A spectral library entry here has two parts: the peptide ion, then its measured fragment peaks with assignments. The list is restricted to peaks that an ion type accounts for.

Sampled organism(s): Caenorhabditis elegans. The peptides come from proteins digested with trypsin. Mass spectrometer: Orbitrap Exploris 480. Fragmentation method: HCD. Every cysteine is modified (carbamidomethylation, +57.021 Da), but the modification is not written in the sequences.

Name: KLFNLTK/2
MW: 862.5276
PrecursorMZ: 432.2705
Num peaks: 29
120.080 106 Imm-F
129.101 999 y1-H2O
130.085 171 y1-NH3
147.112 302 y1
200.138 479 NL-CO internal
215.138 32 LT internal
224.176 40 b2-H2O
225.157 41 b2-NH3
228.133 96 NL internal
230.150 39 y2-H2O
242.186 44 b2
248.160 204 y2
261.160 25 LF internal
262.117 100 FN internal
361.243 76 y3
375.200 199 LFN internal
423.755 314 prec-NH3²⁺
475.287 108 y4
486.266 80 b4-NH3
488.284 38 LFNL internal
503.294 54 b4
588.386 45 a5
599.353 61 b5-NH3
604.336 37 y5-H2O
616.377 101 b5
622.352 561 y5
700.396 49 b6-NH3
717.423 63 b6
735.436 626 y6
Certainty: 0.99

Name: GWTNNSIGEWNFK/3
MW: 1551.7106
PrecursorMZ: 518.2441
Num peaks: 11
120.080 941 Imm-F
129.102 446 y1-H2O
147.113 240 y1
159.090 197 Imm-W
216.113 328 a2
244.107 345 b2
294.180 139 y2
594.302 184 y4
643.255 145 b6-NH3
723.357 145 y5
780.356 999 y6
Certainty: 0.99

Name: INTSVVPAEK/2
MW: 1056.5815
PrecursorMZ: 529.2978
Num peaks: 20
129.101 82 y1-H2O
130.085 141 y1-NH3
147.112 116 y1
169.134 124 VP-CO internal
197.127 158 VP internal
200.139 81 a2
211.108 171 b2-NH3
216.099 80 NT internal
228.133 354 b2
298.137 155 PAE internal
329.182 89 b3
406.728 61 y8-H2O²⁺
444.242 999 y4
463.748 152 y9-H2O²⁺
520.285 81 prec-H2O²⁺
543.310 164 y5
642.377 138 y6
729.417 195 y7
830.461 408 y8
944.498 143 y9
Certainty: 0.99

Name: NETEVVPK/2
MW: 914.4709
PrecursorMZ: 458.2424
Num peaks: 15
129.102 253 y1-H2O
130.086 85 y1-NH3
147.112 204 y1
216.097 291 a2
226.081 127 b2-H2O
226.154 115 y2-H2O
244.093 178 b2
244.164 999 y2
330.165 116 TEV internal
343.233 133 y3
442.299 84 y4
474.178 42 b4
571.342 121 y5
672.390 305 y6
801.425 52 y7
Certainty: 0.99

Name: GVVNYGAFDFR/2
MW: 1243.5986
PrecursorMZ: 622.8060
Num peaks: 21
120.080 307 Imm-F
129.101 767 a2
136.075 176 Imm-Y
157.096 373 b2
175.118 234 y1
186.122 112 VN-CO internal
214.117 398 VN internal
256.164 162 b3
322.186 753 y2
335.134 84 NYG internal
353.180 77 b4-NH3
437.210 93 y3
533.264 71 b5
584.277 152 y4
655.319 175 y5
712.336 999 y6
875.397 699 y7
972.420 103 y8-NH3
989.442 863 y8
1071.490 95 y9-NH3
1088.505 228 y9
Certainty: 0.99

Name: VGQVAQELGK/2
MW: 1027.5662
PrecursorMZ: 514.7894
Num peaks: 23
129.102 999 a2
130.085 97 y1-NH3
147.112 209 y1
157.096 246 b2
186.086 211 GQ internal
186.121 73 y2-H2O
200.100 145 AQ internal
204.133 281 y2
257.158 147 a3
258.106 53 QE internal
268.125 164 b3-NH3
285.154 685 b3
317.217 209 y3
372.712 52 y7²⁺
427.737 313 y8-H2O²⁺
446.259 221 y4
557.285 97 y5-NH3
574.320 149 y5
645.353 941 y6
744.423 752 y7
872.471 61 y8
912.479 159 y9-NH3
929.503 608 y9
Certainty: 0.99